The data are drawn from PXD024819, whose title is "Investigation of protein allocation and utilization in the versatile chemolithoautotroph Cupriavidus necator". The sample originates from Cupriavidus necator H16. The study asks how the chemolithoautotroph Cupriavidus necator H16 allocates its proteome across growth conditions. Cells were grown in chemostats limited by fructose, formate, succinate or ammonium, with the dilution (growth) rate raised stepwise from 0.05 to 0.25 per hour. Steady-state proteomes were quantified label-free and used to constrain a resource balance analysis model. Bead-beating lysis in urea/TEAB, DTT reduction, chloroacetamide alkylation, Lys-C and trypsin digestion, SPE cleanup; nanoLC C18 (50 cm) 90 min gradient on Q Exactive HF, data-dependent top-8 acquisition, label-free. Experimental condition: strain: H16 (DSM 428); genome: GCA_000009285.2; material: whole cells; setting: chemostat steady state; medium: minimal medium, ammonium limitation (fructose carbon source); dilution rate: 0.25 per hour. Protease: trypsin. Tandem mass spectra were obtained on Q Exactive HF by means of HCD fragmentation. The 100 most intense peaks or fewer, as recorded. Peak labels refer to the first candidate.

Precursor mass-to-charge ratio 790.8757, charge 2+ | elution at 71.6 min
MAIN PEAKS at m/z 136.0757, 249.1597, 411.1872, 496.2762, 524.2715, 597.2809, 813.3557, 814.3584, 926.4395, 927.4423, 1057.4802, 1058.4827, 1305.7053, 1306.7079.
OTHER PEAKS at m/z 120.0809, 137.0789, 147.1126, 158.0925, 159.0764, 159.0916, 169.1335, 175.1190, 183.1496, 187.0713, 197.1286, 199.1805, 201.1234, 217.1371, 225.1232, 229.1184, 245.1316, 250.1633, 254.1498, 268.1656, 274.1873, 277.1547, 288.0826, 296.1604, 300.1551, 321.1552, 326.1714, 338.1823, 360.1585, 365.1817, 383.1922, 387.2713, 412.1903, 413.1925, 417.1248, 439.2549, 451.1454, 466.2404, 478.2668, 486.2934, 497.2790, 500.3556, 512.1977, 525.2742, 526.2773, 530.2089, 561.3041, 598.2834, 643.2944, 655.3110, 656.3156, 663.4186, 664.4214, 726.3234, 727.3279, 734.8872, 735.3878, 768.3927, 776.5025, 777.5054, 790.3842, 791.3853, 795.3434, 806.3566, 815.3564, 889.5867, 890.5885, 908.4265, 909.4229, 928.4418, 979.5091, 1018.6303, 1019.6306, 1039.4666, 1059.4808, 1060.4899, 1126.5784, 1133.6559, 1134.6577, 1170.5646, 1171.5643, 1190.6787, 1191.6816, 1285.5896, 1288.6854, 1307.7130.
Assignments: y1+ (175.1190), y2+ (338.1823), y3+ (466.2404), y4+ (597.2809), y5+ (726.3234), y6+ (813.3557), y7+ (926.4395), y8+ (1057.4802), y9+ (1170.5646), y10+ (1285.5896), y10++ (643.2944), b2+ (225.1232), b3+ (296.1604), b4+ (411.1872), b5+ (524.2715), b6+ (655.3110), b7+ (768.3927), y1-NH3+ (158.0925), y2-NH3+ (321.1552), y6-H2O+ (795.3434), y7-H2O+ (908.4265), y8-H2O+ (1039.4666), a2+ (197.1286), a3+ (268.1656), a4+ (383.1922), a5+ (496.2762), int. AD-CO (159.0764), int. AD (187.0713), int. LS (201.1234), int. LM-CO (217.1371), int. DL (229.1184), int. LM (245.1316), int. IAD (300.1551), int. DLM (360.1585), imm Y (136.0757), imm Y 13C (137.0789), b4+ 13C (412.1903), b4+ 13C2 (413.1925), a5+ 13C (497.2790), b5+ 13C (525.2742), b5+ 13C2 (526.2773), y4+ 13C (598.2834), b6+ 13C (656.3156), y5+ 13C (727.3279), y6+ 13C (814.3584), y6+ 13C2 (815.3564), y7-H2O+ 13C (909.4229), y7+ 13C (927.4423), y7+ 13C2 (928.4418), y8+ 13C (1058.4827), y8+ 13C2 (1059.4808), y8+ 13C3 (1060.4899), y9+ 13C (1171.5643)
Possible peptides:
  (pyro)-QIADLMLSEMQYR (confidence 99%)
PTMs: cyclisation to pyroglutamate on the N-terminus; Elemental formula: C68H109N17O22S2; Calculated mass: 1579.7375 Da; Precursor error: -0.4 ppm; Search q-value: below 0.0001; Source protein: Protein CbxX, chromosomal (cbxXC, P40118); Precursor neutral mass: 1579.737 Da; Residues the ladder does not order: Q1-I2